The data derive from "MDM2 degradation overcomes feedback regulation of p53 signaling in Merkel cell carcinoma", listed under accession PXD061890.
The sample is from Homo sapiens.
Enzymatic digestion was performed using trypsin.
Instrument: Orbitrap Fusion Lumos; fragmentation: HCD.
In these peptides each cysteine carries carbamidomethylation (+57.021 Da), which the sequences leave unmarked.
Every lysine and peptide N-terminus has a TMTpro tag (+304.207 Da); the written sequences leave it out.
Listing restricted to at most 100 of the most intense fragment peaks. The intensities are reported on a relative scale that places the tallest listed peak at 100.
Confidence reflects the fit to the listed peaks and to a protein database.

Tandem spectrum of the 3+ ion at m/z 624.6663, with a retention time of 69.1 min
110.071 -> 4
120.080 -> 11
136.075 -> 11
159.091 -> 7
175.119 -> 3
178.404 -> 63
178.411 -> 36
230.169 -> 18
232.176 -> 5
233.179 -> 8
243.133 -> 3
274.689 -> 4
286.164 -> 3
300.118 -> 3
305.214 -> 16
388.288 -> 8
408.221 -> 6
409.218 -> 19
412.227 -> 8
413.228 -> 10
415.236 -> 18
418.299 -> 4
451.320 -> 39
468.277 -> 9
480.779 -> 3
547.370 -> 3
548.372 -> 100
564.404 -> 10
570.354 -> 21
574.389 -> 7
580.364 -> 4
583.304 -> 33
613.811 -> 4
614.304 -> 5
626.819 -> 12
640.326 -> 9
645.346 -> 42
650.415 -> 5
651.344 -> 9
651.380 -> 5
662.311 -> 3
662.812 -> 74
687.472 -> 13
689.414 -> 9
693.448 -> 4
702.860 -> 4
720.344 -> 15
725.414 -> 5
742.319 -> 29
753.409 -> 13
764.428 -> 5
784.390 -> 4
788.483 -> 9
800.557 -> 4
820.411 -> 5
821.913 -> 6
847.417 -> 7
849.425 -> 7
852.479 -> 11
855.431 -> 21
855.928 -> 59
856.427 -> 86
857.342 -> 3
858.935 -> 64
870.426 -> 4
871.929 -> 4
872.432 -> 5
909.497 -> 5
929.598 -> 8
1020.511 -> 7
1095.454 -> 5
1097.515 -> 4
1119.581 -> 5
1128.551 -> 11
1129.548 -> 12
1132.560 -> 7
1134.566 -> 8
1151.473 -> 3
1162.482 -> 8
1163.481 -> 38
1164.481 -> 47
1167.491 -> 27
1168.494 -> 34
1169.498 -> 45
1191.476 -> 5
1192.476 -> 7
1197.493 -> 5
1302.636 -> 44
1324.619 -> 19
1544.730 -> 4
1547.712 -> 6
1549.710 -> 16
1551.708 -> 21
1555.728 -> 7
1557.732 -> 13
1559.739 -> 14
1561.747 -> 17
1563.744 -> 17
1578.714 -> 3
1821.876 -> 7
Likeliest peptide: YDGLVGMFDPK and a sodium ion in place of a proton (+21.982 Da), position not fixed by the fragments (fairly confident)
Annotated peaks:
  548.372 y2
  645.346 y9^2
  451.320 y1
  583.304 b2
  1324.619 b9
  305.214 whole tag
  753.409 b4
  136.075 Y immonium
  852.479 b5
  120.080 F immonium
  468.277 b1
  640.326 b3
  1020.511 y6
  725.414 a4
  1119.581 y7
  909.497 b6
  274.689 y2^2
  702.860 y10^2